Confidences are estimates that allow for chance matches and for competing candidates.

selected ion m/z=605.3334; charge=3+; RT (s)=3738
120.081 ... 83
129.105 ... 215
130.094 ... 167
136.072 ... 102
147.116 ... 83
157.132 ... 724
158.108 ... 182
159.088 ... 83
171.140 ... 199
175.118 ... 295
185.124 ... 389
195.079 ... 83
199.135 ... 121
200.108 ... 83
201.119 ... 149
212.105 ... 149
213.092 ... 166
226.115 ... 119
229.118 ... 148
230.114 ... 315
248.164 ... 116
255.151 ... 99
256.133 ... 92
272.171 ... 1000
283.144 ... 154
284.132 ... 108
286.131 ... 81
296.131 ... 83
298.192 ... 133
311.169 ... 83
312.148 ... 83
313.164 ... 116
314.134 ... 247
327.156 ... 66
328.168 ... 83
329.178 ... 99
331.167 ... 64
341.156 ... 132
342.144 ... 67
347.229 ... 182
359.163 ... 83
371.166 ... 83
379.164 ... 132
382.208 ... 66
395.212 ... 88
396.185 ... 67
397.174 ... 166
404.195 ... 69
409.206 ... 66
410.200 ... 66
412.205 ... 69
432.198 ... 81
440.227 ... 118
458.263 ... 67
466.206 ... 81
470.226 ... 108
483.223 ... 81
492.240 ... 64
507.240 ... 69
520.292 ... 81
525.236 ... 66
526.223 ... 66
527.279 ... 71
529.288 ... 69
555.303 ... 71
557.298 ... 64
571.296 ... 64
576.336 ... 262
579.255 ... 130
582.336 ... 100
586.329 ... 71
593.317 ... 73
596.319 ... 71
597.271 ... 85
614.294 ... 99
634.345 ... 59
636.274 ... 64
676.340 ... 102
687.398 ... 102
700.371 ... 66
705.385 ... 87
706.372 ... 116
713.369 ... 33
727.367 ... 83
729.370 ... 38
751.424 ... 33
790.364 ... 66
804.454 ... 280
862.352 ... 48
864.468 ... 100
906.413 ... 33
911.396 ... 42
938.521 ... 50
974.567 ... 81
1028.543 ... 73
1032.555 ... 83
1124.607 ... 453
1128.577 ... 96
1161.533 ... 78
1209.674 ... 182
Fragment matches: 147.12 y1; 248.16 y2; 347.23 y3; 576.34 y5; 705.39 y6; 804.45 y7; 974.57 y9; 129.11 y1-H2O; 458.26 y4-NH3; 593.32 y11-H2O(2+); 157.13 a2
Leading candidate: AILPDTTQAVVETQVTK [probable, 90%]
Modifications: none
Elemental formula: C79H136N20O28
Theoretical neutral mass: 1812.9833 Da
Mass error: -2.7 ppm
Bond coverage: 7 of 16
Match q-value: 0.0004
Species: Corynebacterium glutamicum

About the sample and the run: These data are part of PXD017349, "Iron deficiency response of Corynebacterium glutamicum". Sampled organism(s): Corynebacterium glutamicum ATCC 13032. Proteolytic enzyme: trypsin. The instrument used was TripleTOF 6600.